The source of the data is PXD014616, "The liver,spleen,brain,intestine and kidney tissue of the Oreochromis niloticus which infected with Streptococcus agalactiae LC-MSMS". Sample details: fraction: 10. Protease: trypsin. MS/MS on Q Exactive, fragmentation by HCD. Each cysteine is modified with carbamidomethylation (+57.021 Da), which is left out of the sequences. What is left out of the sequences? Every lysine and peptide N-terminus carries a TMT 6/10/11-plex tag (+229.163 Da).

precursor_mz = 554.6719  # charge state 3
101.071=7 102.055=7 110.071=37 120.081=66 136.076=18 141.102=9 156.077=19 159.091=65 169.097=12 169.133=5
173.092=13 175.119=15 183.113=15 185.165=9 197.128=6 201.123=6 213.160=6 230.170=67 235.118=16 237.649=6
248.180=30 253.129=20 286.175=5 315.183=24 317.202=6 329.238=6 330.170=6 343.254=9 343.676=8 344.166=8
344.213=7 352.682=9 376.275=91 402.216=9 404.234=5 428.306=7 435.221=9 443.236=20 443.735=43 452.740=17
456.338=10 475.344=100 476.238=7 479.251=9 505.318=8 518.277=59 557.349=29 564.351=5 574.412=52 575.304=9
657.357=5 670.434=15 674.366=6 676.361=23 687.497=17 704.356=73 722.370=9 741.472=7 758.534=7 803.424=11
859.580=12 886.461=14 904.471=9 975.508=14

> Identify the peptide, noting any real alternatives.
SSNWVTALVVK
How sure: 99%

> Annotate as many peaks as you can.
159.091 [W immonium], 173.092 [int. TA], 183.113 [int. VT-H2O], 185.165 [int. LV-CO], 201.123 [int. VT], 213.160 [int. LV], 230.170 [intact tag], 286.175 [int. TAL], 317.202 [b_1], 376.275 [y_1], 404.234 [b_2], 475.344 [y_2], 518.277 [b_3], 564.351 [y_8-NH3++], 574.412 [y_3], 676.361 [a_4], 687.497 [y_4], 704.356 [b_4], 758.534 [y_5], 803.424 [b_5], 859.580 [y_6], 886.461 [b_6-H2O], 904.471 [b_6], 975.508 [b_7]